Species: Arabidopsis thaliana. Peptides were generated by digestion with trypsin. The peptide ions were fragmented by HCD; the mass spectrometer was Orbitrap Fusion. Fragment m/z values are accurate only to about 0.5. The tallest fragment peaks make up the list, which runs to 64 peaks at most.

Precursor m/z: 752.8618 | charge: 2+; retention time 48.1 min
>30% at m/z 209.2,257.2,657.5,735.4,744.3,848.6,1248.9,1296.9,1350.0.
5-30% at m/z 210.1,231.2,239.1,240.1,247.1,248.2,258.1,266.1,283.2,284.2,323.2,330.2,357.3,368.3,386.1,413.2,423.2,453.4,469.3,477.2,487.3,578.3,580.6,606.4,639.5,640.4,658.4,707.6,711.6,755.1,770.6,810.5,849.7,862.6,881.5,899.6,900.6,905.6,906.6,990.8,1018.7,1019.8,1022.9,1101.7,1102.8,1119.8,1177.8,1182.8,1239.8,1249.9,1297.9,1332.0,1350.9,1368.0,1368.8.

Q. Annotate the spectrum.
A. 257.2 (y2 +TH), 487.3 (y4 +TE), 657.5 (y6 +GL), 770.6 (y7 +L), 899.6 (y8 +E), 1182.8 (y10 +PW), 1239.8 (y11 +G), 1296.9 (y12 +G), 1368.0 (y13 +A), 209.2 (b2 +HA), 266.1 (b3 +G), 323.2 (b4 +G), 606.4 (b6 +PW), 735.4 (b7 +E), 848.6 (b8 +L), 905.6 (b9 +G), 1018.7 (b10 +L), 1119.8 (b11 +T), 1248.9 (b12 +E), 1350.0 (b13 +T), 469.3 (y4-H2O), 639.5 (y6-H2O), 881.5 (y8-H2O), 248.2 (b3-H2O), 1101.7 (b11-H2O), 578.3 (a6), 368.3 (y3-H2O or b7^2+), 386.1 (y3 or y7^2+), 744.3 (p-H2O^2+), 658.4 (y6 isotope), 849.7 (b8 isotope), 906.6 (b9 isotope), 1019.8 (b10 isotope), 1102.8 (b11-H2O isotope), 1249.9 (b12 isotope), 1297.9 (y12 isotope), 1350.9 (b13 isotope), 1368.8 (y13 isotope)

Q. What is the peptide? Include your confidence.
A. HAGGPWELGLTETH
Reliability: 0.99

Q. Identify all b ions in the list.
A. b2, b3, b4, b6, b7, b8, b9, b10, b11, b12 and b13.

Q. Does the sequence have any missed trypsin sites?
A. None.